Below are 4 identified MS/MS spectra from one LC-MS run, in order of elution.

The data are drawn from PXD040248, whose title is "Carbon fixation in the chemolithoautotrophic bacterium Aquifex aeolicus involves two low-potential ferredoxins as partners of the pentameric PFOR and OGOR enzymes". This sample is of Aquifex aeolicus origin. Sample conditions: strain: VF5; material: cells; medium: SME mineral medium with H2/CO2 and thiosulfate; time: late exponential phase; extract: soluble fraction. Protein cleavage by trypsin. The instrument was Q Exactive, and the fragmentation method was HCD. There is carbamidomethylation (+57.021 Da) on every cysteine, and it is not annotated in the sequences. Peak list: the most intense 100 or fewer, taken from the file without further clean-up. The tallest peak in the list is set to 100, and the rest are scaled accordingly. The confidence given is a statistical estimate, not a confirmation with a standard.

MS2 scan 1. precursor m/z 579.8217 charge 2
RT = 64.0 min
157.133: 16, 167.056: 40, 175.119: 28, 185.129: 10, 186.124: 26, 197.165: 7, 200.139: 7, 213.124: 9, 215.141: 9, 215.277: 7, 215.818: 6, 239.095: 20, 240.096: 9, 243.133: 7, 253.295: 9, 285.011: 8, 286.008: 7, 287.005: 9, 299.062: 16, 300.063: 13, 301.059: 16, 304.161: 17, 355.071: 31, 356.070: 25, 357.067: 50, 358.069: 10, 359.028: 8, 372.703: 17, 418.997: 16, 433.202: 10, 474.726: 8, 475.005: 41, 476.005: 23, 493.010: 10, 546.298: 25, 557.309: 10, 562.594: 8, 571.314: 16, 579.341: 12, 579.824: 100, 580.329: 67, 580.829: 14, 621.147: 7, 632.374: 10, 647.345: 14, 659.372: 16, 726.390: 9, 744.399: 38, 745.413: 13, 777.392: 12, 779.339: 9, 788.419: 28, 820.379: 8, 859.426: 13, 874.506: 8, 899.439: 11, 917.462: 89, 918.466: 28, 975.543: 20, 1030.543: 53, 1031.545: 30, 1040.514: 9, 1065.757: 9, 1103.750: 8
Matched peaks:
mz,ion
175.119,y_1 +R
304.161,y_2 +E
433.202,y_3 +E
546.298,y_4 +I
659.372,y_5 +L
788.419,y_6 +E
917.462,y_7 +E
1030.543,y_8 +L
899.439,y_7-H2O
571.314,prec-NH3^2
579.824,prec^2
580.329,prec^2 M+1
580.829,prec^2 M+2
918.466,y_7 M+1
1031.545,y_8 M+1
Peptide call: KLEELIEER - 99%
Elemental formula: C50H87N13O18
Bonds covered: 8 of 8
Protein match: Indole-3-glycerol phosphate synthase (trpC, O67657)
Residues: 24-32
Species: Aquifex aeolicus

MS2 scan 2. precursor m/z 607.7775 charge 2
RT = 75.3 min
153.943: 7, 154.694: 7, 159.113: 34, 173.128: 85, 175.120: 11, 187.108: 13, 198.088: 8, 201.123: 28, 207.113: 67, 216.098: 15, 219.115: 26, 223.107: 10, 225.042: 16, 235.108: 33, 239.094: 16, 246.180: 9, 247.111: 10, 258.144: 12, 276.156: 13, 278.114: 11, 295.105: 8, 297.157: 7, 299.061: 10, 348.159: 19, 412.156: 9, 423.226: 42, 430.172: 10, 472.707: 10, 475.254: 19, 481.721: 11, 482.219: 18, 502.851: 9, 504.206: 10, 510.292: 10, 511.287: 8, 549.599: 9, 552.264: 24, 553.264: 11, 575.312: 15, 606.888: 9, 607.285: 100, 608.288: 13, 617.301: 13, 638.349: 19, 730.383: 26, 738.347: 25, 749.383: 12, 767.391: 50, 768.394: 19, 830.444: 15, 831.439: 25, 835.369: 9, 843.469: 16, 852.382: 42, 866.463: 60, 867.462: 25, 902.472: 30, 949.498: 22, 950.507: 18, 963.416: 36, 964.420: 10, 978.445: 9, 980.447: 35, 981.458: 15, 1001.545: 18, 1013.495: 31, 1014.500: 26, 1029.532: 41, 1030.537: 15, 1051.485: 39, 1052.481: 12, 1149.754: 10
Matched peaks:
mz,ion
276.156,y_2 +EK
423.226,y_3 +F
552.264,y_4 +E
738.347,y_5 +W
852.382,y_6 +N
980.447,y_7 +Q
1051.485,y_8 +A
235.108,b_2 +YA
258.144,y_2-H2O
835.369,y_6-NH3
963.416,y_7-NH3
481.721,y_7-H2O^2
482.219,y_7-NH3^2
207.113,a_2
430.172,internal NWE
553.264,y_4 M+1
964.420,y_7-NH3 M+1
981.458,y_7 M+1
1052.481,y_8 M+1
Peptide call: YAQNWEFEK - 99%
Elemental formula: C57H75N13O17
Bonds covered: 7 of 8
Protein match: UvrABC system protein B (uvrB, O67708)
Residues: 637-645
Species: Aquifex aeolicus
Apparently also in the isolation window: SLM[Oxidation]VEQYTVK (2+, m/z 607.31): b_2 201.123, y_2 246.180, b_3 348.159, y_4 510.292, y_5 638.349, y_6 767.391, y_7 866.463, y_8 1013.495

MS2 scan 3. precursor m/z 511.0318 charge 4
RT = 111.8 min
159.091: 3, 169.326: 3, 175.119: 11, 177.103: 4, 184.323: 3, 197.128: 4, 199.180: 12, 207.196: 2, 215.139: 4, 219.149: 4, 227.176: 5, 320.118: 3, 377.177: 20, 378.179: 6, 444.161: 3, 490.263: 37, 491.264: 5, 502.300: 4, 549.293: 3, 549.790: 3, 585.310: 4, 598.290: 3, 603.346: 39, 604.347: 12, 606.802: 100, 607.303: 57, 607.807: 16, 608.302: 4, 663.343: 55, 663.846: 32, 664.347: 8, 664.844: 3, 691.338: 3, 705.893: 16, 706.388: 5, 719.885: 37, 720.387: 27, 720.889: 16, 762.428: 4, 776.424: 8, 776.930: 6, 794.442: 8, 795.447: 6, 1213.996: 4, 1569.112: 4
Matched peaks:
mz,ion
175.119,y_1 +R
377.177,y_3 +SD
490.263,y_4 +L
603.346,y_5 +I
549.293,b_10^2
606.802,b_11^2 +D
663.343,b_12^2 +I
719.885,b_13^2 +I
776.424,b_14^2 +I
598.290,b_11-NH3^2
199.180,internal II-CO
227.176,internal II
378.179,y_3 M+1
491.264,y_4 M+1
549.790,b_10^2 M+1
604.347,y_5 M+1
607.303,b_11^2 M+1
607.807,b_11^2 M+2
663.846,b_12^2 M+1
664.347,b_12^2 M+2
664.844,b_12^2 M+3
720.387,b_13^2 M+1
720.889,b_13^2 M+2
776.930,b_14^2 M+1
Peptide call: RVEEAVREGADIIILSDR - 90%
Elemental formula: C86H149N27O30
Bonds covered: 7 of 17
Protein match: Glutamate synthase [NADPH] large chain (gltB, O67512)
Residues: 614-631
Species: Aquifex aeolicus

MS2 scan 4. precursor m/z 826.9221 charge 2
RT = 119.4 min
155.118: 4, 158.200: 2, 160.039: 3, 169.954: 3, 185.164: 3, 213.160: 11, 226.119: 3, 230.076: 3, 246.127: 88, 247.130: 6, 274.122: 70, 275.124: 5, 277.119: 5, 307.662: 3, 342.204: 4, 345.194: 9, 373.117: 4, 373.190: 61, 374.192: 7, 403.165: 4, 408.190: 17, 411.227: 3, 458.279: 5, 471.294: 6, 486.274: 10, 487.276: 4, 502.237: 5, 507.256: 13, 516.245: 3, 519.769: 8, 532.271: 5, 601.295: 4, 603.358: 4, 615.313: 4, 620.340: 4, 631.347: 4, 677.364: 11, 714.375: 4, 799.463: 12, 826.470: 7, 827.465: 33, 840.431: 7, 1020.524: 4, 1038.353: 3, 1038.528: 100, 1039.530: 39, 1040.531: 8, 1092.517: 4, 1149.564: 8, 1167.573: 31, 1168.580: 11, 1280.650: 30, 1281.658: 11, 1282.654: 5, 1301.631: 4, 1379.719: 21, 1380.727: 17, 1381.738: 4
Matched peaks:
mz,ion
408.190,y_3 +CTK
507.256,y_4 +V
620.340,y_5 +L
677.364,y_6 +G
840.431,y_7 +Y
1038.528,y_9 +PT
519.769,y_9^2
1167.573,y_10 +E
1280.650,y_11 +L
1379.719,y_12 +V
274.122,b_2 +CI
373.190,b_3 +V
486.274,b_4 +L
615.313,b_5 +E
1020.524,y_9-H2O
1149.564,y_10-H2O
246.127,a_2
345.194,a_3
458.279,a_4
185.164,internal IV-CO
213.160,internal IV
342.204,internal VLE
631.347,internal PTYGLV
247.130,a_2 M+1
275.124,b_2 M+1
374.192,b_3 M+1
487.276,b_4 M+1
1039.530,y_9 M+1
1040.531,y_9 M+2
1168.580,y_10 M+1
1281.658,y_11 M+1
1282.654,y_11 M+2
1380.727,y_12 M+1
1381.738,y_12 M+2
Peptide call: CIVLEPTYGLVCTK - 99%
Elemental formula: C73H121N17O22S2
Bonds covered: 9 of 13
Protein match: Succinyl-diaminopimelate desuccinylase (dapE, O66823)
Residues: 151-164
Species: Aquifex aeolicus